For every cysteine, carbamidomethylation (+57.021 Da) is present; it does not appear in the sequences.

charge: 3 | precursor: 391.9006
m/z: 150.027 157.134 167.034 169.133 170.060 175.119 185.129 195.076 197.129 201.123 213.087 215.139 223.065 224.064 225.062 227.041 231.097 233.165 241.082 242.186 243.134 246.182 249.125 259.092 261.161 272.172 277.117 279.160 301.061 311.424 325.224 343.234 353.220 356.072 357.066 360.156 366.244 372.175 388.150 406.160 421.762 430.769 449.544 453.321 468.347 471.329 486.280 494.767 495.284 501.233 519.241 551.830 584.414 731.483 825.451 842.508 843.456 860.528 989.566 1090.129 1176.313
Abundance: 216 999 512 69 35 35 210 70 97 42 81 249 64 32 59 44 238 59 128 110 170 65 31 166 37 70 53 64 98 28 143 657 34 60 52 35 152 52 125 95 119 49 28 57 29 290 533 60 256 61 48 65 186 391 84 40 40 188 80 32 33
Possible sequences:
* ALEEFLKPVK (firm)
Elemental formula: C56H92N12O15
Theoretical neutral mass: 1172.6805 Da
Explained intensity: 75%
Backbone bonds with an ion: 8 of 9
Protein's organism: Aquifex aeolicus
Order not shown by the fragments: V9-K10
Interpreted peaks: a2 (157.134); PV-CO internal (169.133); b2 (185.129); PV internal (197.129); LE-CO internal (215.139); EE-CO internal (231.097); FL-CO internal (233.165); EE-H2O internal (241.082); LK internal (242.186); LE internal (243.134); y2 (246.182); EF-CO internal (249.125); EE internal (259.092); FL internal (261.161); EF internal (277.117); y3-H2O (325.224); y3 (343.234); y6++ (366.244); LEE internal (372.175); EEF-H2O internal (388.150); EEF internal (406.160); y7-H2O++ (421.762); y7++ (430.769); y4-H2O (453.321); y4 (471.329); y8-H2O++ (486.280); y8++ (495.284); y9++ (551.830); y5 (584.414); y6 (731.483); y7-H2O (842.508); y7 (860.528); y8 (989.566)

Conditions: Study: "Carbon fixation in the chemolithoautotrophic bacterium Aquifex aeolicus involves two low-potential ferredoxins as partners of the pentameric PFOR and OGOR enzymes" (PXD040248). Sample species: Aquifex aeolicus. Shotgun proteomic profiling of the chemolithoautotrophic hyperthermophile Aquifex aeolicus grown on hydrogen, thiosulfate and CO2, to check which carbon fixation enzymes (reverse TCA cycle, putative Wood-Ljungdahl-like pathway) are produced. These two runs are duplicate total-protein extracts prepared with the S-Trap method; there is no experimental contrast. For digestion, trypsin was used. The mass spectrometer used was Q Exactive, with HCD as the fragmentation method.